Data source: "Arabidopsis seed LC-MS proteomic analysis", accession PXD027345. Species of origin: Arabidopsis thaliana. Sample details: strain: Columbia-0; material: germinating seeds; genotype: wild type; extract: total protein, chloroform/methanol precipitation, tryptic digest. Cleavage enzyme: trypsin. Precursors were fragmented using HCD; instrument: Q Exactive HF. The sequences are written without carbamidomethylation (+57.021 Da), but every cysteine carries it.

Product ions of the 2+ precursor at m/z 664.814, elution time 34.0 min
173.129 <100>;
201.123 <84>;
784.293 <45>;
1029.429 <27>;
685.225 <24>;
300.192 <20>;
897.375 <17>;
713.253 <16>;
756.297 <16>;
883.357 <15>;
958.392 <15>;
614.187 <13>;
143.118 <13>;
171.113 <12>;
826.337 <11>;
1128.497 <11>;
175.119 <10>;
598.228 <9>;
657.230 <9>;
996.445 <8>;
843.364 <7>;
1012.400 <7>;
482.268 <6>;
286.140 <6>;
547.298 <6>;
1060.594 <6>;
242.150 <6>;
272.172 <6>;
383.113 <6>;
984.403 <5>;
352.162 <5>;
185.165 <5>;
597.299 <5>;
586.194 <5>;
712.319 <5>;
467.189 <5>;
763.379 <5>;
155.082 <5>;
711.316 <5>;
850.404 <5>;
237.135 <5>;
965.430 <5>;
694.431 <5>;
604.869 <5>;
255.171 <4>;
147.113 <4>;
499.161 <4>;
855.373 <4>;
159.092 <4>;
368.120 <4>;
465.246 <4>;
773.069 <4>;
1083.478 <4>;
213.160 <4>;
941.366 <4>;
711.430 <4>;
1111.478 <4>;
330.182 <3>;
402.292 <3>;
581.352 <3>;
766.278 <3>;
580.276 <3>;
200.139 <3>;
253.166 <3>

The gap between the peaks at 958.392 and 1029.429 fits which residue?
The gap amounts to 71.037; the matching residue is alanine (A) at residue mass 71.037.

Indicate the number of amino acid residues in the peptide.
Length: 12 residues.

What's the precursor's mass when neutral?
1327.613 Da [(m/z − 1.00728) × 2].

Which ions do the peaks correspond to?
482.268: y4
597.299: y5
712.319: y6
843.364: y7
958.392: y8
1029.429: y9
1128.497: y10
201.123: b2
300.192: b3
984.403: b9
1083.478: b10
465.246: y4-NH3
580.276: y5-NH3
826.337: y7-NH3
941.366: y8-NH3
1012.400: y9-NH3
1111.478: y10-NH3
173.129: a2
143.118: int(VA-CO)
171.113: int(VA)
185.165: int(LV-CO)
213.160: int(LV)
237.135: int(HV)
286.140: int(VAD)
352.162: int(DHV)
368.120: int(DDH)
467.189: int(DDHV)
499.161: int(MDDH)

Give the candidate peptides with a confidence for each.
SLVADMDDHVLN, almost certain, 99%

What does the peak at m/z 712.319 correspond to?
m/z 712.319, ion y6, the last 6 residues (DDHVLN), charge 1+.

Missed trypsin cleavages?
No.

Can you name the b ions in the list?
b2, b3, b9 and b10.